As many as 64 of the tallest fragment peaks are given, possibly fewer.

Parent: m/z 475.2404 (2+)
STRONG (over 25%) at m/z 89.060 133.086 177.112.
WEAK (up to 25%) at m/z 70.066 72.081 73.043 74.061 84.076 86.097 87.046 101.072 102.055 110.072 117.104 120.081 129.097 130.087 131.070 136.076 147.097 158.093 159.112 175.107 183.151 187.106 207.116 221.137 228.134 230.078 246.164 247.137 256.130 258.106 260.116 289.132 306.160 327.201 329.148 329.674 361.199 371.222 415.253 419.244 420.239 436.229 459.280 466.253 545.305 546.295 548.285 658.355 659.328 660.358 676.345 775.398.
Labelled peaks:
72.081 → V immonium
86.097 → L/I immonium
548.285 → y(4)
676.345 → y(5)
419.244 → y(3)
256.130 → b(3)-18
306.160 → y(2)
102.055 → E immonium
101.072 → Q immonium
329.674 → y(5)-18^2
158.093 → y(1)-17
289.132 → y(2)-17
Sequences that fit:
* SSVQEIMR, 0.90
Mods: none; Theoretical neutral mass: 948.4699 Da; Source protein: Probable tRNA sulfurtransferase (thiI, Q04L36); Protein positions: 90-97; Organism: Streptococcus pneumoniae; Order taken from the database: S1-V3, M7-R8

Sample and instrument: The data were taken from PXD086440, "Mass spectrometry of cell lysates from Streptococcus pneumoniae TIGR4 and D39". Species listed for the study: Streptococcus pneumoniae TIGR4 and Streptococcus pneumoniae D39. Recorded for this sample: strain: TIGR4; genotype: wild type; material: cell lysate; extract: size-exclusion fractions 4-5, >10 kDa, SDS-PAGE band. Protease for the digest: trypsin. Acquisition was done on Q Exactive HF.